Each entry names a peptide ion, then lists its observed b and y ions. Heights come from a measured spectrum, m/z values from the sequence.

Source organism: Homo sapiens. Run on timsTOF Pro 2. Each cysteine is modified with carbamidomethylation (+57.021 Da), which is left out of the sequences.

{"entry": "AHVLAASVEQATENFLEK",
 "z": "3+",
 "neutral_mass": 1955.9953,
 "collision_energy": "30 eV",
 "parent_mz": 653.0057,
 "mz_array": [308.172,421.256,439.740,492.293,536.308,540.272,563.330,650.351,650.362,749.430,779.393,878.473,880.441,951.478,1077.569,1079.537,1178.616,1208.579],
 "intensity_array": [358,403,567,1000,522,328,776,955,940,507,612,328,388,313,358,492,731,761],
 "assignment": ["b3","b4","b9^2+","b5","y4","y9^2+","b6","y5","b7","b8","y6","b9","y7","y8","b11","y9","b12","y10"]}

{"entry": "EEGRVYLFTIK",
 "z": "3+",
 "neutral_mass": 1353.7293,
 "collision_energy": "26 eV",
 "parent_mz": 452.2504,
 "mz_array": [259.092,260.197,361.245,508.313,548.277,548.829,621.397,784.460],
 "intensity_array": [1000,554,750,839,714,196,786,196],
 "assignment": ["b2","y2","y3","y4","b9^2+","y9^2+","y5","y6"]}

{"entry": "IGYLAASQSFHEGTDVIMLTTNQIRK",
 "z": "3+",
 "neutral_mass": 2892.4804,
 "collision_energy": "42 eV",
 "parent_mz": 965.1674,
 "mz_array": [303.214,334.176,430.751,518.297,544.357,552.813,589.334,609.355,658.399,676.366,759.447,789.365,804.425,838.899,860.495,895.441,928.488,960.962,973.579,1002.023,1017.504,1045.539,1104.619,1109.568,1153.084,1188.602,1217.703,1224.121,1280.663,1316.772,1374.195,1390.705,1462.696,1676.792],
 "intensity_array": [1000,583,304,557,759,975,506,443,544,304,709,620,468,127,139,266,886,291,304,633,519,177,380,722,823,494,405,139,139,418,304,291,519,342],
 "assignment": ["y2","b3","y7^2+","b5","y4","y9^2+","b6","y10^2+","y5","b7","y6","b15^2+","b8","b16^2+","y7","b17^2+","y16^2+","b18^2+","y8","y17^2+","b19^2+","y18^2+","y9","y19^2+","y20^2+","y21^2+","y10","y22^2+","y23^2+","y11","b25^2+","y25^2+","b14","b16"]}

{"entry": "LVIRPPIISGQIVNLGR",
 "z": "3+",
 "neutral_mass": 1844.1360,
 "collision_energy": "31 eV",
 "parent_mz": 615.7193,
 "mz_array": [345.224,459.267,482.345,523.840,558.336,587.869,671.420,676.450,789.535,856.500,902.619,943.532,1287.815,1386.883],
 "intensity_array": [311,398,107,301,777,252,97,311,97,340,1000,223,388,553],
 "assignment": ["y3","y4","b4","b10^2+","y5","b11^2+","y6","b6","b7","y8","b8","y9","b12","b13"]}

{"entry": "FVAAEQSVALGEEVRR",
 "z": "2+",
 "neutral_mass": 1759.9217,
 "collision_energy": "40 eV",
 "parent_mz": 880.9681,
 "mz_array": [247.144,518.261,559.331,646.320,688.374,745.395,832.420,1016.541,1115.617,1243.675],
 "intensity_array": [151,808,699,534,630,301,1000,671,315,548],
 "assignment": ["b2","b5","y4","b6","y5","y6","b8","b10","y10","y11"]}

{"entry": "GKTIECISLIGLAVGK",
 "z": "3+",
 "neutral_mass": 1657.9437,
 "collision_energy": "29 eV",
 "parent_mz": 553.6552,
 "mz_array": [487.324,529.298,544.345,657.429,689.329,770.513],
 "intensity_array": [609,594,1000,531,656,609],
 "assignment": ["y5","b5","y6","y7","b6","y8"]}

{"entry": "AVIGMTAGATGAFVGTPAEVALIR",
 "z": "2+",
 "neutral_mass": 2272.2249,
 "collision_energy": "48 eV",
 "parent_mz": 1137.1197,
 "mz_array": [288.203,341.218,401.287,472.259,472.324,571.393,573.307,644.344,701.365,771.472,772.402,868.525,873.450,930.471,969.573,1001.508,1026.594,1125.663,1148.577,1247.645,1272.731,1304.667,1343.768,1400.790,1405.714,1501.837,1572.874],
 "intensity_array": [833,603,628,423,641,782,539,359,282,128,872,359,128,513,141,128,1000,256,474,128,718,449,128,154,513,385,603],
 "assignment": ["y2","b4","y3","b5","y4","y5","b6","b7","b8","y7","b9","y8","b10","b11","y9","b12","y10","y11","b13","b14","y12","b15","y13","y14","b16","y15","y16"]}

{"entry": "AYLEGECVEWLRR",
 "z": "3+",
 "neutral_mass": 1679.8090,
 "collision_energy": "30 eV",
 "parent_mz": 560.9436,
 "mz_array": [348.192,444.304,509.766,574.287,602.798,630.383,667.320,723.862,805.393],
 "intensity_array": [149,373,672,194,328,164,373,1000,478],
 "assignment": ["b3","y3","y7^2+","y8^2+","y9^2+","y4","y10^2+","y11^2+","y12^2+"]}

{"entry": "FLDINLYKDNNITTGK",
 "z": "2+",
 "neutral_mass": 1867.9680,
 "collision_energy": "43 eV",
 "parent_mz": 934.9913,
 "mz_array": [305.182,376.187,406.230,603.314,716.398,747.400,862.427,990.521,1153.585,1266.669,1380.712,1463.753],
 "intensity_array": [898,746,203,220,169,1000,220,881,390,390,542,661],
 "assignment": ["y3","b3","y4","b5","b6","y7","y8","y9","y10","y11","y12","b12"]}

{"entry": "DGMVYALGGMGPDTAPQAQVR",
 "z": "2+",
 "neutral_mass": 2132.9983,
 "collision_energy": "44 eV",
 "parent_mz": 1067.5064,
 "mz_array": [403.165,566.228,601.342,637.265,698.394,750.349,807.371,995.432,1052.454,1082.559,1139.580,1270.621,1327.642,1384.664,1436.618,1497.748,1568.785],
 "intensity_array": [938,325,675,837,812,775,137,275,1000,462,275,450,513,300,300,363,125],
 "assignment": ["b4","b5","y5","b6","y6","b7","b8","b10","b11","y10","y11","y12","y13","y14","b15","y15","y16"]}

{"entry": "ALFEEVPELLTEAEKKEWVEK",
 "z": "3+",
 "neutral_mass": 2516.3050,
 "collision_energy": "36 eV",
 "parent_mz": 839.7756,
 "mz_array": [332.197,461.239,573.811,590.282,689.350,690.346,745.398,866.462,914.988,964.522,1029.044,1093.565,1167.099,1376.706],
 "intensity_array": [575,83,283,92,392,350,100,267,517,583,92,1000,175,242],
 "assignment": ["b3","b4","y9^2+","b5","b6","y5","y12^2+","y14^2+","y15^2+","y16^2+","y17^2+","y18^2+","y19^2+","y11"]}